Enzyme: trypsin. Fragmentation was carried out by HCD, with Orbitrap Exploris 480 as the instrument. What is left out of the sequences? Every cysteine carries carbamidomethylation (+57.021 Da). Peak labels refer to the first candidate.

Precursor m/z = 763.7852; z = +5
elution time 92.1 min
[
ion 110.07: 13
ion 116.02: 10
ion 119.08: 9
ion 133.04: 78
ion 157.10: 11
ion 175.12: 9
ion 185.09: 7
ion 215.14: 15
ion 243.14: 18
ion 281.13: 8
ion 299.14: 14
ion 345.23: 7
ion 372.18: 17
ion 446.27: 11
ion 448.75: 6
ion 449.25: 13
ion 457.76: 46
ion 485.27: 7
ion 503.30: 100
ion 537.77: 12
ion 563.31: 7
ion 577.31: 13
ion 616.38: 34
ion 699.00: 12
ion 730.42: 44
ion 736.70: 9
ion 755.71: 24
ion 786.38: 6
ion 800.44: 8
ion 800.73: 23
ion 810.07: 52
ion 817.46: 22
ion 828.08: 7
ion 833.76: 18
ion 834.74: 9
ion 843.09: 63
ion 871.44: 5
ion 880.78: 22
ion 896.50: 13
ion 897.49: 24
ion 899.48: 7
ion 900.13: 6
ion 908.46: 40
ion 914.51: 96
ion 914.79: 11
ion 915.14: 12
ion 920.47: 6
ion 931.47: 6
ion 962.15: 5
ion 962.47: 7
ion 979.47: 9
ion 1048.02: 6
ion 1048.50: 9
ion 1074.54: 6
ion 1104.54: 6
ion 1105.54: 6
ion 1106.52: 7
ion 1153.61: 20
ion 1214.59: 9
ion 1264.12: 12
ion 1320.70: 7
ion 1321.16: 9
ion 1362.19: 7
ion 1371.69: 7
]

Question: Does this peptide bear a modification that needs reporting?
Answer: No, there is none to report.

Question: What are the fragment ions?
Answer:
y1 175.12
y3 345.23
y4 446.27
y5 503.30
y6 616.38
y7 730.42
y8 817.46
y9 914.51
y9²⁺ 457.76
y10 1074.54
y10²⁺ 537.77
b2 243.14
b3 372.18
b10 1153.61
b10²⁺ 577.31
b16²⁺ 979.47
b17³⁺ 699.00
b18²⁺ 1104.54
b18³⁺ 736.70
b19³⁺ 755.71
b20²⁺ 1214.59
b20³⁺ 810.07
b21²⁺ 1264.12
b21³⁺ 843.09
b22³⁺ 880.78
y9-H2O 896.50
y9-NH3 897.49
y9-H2O²⁺ 448.75
y9-NH3²⁺ 449.25
b23-H2O²⁺ 1362.19
a2 215.14
internal PS-CO 157.10
internal PS 185.09
internal PSN-H2O 281.13
internal PSN 299.14
imm(H) 110.07
imm(C(cam)) 133.04

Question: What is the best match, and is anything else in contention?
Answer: IEEIFKQAGHPFMWNEHLGYVLTCPSNLGTGLR [very high, 99%]

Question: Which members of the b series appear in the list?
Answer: b2, b3, b10, b16, b17, b18, b19, b20, b21 and b22.

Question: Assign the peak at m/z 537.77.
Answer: You are looking at y10²⁺ at m/z 537.77, which corresponds to the last 10 residues (CPSNLGTGLR), charge 2+.